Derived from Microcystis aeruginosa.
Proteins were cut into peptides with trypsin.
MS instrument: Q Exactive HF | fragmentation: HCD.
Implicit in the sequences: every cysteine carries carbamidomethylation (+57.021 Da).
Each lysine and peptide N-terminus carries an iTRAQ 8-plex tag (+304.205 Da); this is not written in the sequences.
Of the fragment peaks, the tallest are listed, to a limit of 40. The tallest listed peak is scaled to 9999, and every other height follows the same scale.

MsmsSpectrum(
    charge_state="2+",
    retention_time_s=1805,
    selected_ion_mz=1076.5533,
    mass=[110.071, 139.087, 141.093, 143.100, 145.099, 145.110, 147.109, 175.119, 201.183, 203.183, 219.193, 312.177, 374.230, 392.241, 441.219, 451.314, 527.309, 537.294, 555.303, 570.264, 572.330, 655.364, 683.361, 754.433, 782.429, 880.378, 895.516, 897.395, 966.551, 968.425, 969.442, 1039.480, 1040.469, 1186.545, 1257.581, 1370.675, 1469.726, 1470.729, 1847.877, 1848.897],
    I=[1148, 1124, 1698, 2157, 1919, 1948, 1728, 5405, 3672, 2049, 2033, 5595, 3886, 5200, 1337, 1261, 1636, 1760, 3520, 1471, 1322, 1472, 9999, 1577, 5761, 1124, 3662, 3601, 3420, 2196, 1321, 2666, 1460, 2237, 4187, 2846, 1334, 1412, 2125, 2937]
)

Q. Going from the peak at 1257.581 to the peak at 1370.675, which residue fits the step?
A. The two peaks differ by 113.094; this matches leucine or isoleucine (L/I), residue mass 113.084.

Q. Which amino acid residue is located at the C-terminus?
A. Arginine [R].

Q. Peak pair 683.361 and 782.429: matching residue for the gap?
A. Delta = 99.068; match: valine (V) (residue mass 99.068).

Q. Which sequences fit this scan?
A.
* SYQVIAFAAPTEEEHR 99%

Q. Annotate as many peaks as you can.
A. 683.361 = b3; 782.429 = b4; 312.177 = y2; 175.119 = y1; 392.241 = b1; 1257.581 = y11; 895.516 = b5; 897.395 = y7; 555.303 = b2; 966.551 = b6; 1370.675 = y12; 1039.480 = y9; 1186.545 = y10; 968.425 = y8; 537.294 = b2-H2O; 527.309 = a2; 754.433 = a4; 655.364 = a3; 570.264 = y4; 1470.729 = y13 isotope; 441.219 = y3; 1469.726 = y13; 110.071 = immonium H; 880.378 = y7-NH3

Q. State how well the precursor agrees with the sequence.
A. The calculated m/z is 1076.5524, so the error is +0.8 ppm.

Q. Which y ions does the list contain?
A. y1, y2, y3, y4, y7, y8, y9, y10, y11, y12 and y13.